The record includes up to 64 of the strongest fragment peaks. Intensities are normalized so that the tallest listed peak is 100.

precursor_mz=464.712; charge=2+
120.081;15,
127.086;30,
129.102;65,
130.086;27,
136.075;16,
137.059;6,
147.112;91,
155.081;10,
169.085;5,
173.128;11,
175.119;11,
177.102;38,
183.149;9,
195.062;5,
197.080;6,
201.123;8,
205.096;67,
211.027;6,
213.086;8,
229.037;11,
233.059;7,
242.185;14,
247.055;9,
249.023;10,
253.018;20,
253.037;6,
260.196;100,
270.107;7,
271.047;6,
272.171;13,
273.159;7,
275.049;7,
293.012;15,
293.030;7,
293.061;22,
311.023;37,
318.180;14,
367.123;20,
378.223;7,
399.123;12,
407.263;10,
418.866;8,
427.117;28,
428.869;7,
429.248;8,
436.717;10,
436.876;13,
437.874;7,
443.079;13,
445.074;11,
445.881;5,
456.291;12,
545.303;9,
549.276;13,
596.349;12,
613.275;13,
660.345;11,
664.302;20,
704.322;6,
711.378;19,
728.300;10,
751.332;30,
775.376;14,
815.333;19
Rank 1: ISDFGM(ox)SR
Confidence in the match: fairly high, 90%
Monoisotopic mass: 927.4120 Da
Share of listed intensity explained: 14%
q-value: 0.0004
Stretches of unproven order: F4-S7
Marked peaks: {"imm. F": 120.08, "a2": 173.13, "y1": 175.12, "b2": 201.12, "y5-CH4SO": 549.28, "y5": 613.28, "y6-CH4SO": 664.30, "y6": 728.30, "y7-CH4SO": 751.33, "y7": 815.33}

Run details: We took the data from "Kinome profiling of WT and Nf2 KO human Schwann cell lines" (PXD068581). Sample from Homo sapiens. Cleaved with trypsin. The fragmentation method was HCD, and the measurements were made on Q Exactive HF.